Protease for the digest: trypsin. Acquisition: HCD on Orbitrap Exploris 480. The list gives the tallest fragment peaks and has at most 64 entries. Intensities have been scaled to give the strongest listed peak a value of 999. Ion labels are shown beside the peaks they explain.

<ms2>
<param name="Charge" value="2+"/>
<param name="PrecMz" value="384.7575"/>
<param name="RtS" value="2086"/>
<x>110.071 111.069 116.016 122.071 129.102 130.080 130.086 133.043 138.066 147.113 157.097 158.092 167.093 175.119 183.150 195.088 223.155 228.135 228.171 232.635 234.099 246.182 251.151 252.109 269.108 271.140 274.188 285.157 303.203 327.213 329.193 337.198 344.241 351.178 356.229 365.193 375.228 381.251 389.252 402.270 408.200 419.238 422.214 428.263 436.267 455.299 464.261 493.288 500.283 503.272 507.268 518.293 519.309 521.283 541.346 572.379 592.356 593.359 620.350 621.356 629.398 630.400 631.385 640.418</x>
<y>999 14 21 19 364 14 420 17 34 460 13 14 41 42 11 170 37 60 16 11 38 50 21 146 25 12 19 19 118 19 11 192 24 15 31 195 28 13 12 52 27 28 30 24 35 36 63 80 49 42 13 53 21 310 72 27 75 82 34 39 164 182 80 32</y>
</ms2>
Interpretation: no reliable match
Observed mass: 767.500 Da